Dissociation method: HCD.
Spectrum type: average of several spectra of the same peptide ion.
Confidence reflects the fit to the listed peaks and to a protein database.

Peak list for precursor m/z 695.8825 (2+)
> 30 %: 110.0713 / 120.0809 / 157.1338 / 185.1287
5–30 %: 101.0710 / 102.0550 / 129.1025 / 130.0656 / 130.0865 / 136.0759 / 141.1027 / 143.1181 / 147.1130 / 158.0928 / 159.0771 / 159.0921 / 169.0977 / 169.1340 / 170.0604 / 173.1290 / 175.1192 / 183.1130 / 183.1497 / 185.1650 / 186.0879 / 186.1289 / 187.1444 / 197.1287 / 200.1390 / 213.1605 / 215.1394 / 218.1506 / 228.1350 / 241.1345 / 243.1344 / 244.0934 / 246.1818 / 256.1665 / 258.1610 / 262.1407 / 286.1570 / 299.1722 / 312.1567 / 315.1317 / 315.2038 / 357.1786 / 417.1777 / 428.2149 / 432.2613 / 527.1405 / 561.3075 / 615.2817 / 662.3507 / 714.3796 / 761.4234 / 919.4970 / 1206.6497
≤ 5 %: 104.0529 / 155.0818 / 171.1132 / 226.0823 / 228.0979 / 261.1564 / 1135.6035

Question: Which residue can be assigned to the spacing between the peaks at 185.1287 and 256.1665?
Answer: A residue mass of 71.0371, that of alanine (A), matches the observed gap of 71.0378.

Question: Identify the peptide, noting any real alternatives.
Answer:
1) AIASSSLVTEWVK, very high, 99%

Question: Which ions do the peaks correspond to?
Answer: 102.06: Imm-E, 129.10: y1-H2O, 130.09: y1-NH3, 147.11: y1, 157.13: a2, 159.09: Imm-W, 185.13: b2, 186.13: b2 13C, 246.18: y2, 256.17: b3, 417.18: int TEW, 432.26: y3, 561.31: y4, 662.35: y5, 761.42: y6, 1135.60: y10, 1206.65: y11